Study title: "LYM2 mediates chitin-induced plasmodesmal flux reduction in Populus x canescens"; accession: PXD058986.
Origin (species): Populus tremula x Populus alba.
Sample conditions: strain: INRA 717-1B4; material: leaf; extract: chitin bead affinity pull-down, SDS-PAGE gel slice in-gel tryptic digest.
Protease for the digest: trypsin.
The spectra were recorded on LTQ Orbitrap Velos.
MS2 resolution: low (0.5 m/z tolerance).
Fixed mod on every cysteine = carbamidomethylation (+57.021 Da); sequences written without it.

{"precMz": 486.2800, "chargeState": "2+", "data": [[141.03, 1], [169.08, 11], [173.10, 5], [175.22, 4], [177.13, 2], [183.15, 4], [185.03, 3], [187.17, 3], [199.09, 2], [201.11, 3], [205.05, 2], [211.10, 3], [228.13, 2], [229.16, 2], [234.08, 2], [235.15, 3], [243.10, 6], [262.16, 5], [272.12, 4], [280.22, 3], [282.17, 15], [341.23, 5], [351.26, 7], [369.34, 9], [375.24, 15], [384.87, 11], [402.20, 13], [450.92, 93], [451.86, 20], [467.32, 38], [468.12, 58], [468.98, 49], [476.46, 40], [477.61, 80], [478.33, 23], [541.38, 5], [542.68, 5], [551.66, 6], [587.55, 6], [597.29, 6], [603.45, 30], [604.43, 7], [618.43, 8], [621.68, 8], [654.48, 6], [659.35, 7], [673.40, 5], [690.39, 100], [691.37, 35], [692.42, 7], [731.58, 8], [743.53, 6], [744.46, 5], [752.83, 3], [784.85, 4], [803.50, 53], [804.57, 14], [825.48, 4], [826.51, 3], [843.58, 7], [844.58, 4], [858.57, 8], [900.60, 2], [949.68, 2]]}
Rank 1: APISIDLSR
ID confidence: 0.99
Calculated mass: 970.5447 Da; Share of listed intensity explained: 56%; Cleavages seen: 7 of 8; Observed mass: 970.545 Da; Order not fixed by the main ion series: I5-D6
Peak annotations: 169.08 (b2+), 175.22 (y1+), 262.16 (y2+), 282.17 (b3+), 341.23 (a4+), 351.26 (b4-H2O+), 369.34 (b4+), 375.24 (y3+), 402.20 (y7++), 450.92 (y8++), 477.61 (p-H2O++), 597.29 (b6+), 603.45 (y5+), 604.43 (y5+ iso1), 673.40 (y6-NH3+), 690.39 (y6+), 691.37 (y6+ iso1), 803.50 (y7+), 804.57 (y7+ iso1)